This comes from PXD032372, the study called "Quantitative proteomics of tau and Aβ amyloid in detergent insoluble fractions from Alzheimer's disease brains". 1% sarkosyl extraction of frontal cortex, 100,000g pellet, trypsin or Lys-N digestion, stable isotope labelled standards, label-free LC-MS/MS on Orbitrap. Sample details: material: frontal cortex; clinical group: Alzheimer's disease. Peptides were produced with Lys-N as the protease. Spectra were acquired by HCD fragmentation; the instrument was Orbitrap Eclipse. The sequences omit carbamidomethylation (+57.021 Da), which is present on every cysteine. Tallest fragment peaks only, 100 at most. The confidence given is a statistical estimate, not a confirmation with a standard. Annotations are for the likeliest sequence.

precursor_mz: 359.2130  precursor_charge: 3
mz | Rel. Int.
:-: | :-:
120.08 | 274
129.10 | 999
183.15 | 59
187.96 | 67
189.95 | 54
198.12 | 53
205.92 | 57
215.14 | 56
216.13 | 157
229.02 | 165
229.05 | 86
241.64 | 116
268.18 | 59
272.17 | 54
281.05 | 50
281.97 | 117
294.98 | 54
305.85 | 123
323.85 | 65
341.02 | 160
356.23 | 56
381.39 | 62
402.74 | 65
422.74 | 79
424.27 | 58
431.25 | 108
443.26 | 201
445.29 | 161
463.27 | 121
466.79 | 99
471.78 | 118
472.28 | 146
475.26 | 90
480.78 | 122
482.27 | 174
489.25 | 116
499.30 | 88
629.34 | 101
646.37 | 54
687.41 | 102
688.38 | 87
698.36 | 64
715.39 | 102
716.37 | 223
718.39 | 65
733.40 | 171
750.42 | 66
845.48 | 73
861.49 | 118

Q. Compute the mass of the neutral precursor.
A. Evaluating 3 × (m/z − 1.00728) gives 1074.617 Da.

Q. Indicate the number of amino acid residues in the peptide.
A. 9 residues.

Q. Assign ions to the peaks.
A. 120.08 (imm F) | 716.37 (b6-NH3) | 482.27 (b4-NH3) | 733.40 (b6) | 472.28 (b8-NH3^2) | 480.78 (b8^2) | 861.49 (b7) | 471.78 (b8-H2O^2) | 241.64 (b4-NH3^2) | 431.25 (b7^2) | 715.39 (b6-H2O) | 629.34 (b5-NH3) | 499.30 (b4) | 422.74 (b7-NH3^2) | 268.18 (b2-NH3) | 215.14 (y2) | 646.37 (b5)

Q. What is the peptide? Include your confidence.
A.
* KRVDFSKVP, probability 99%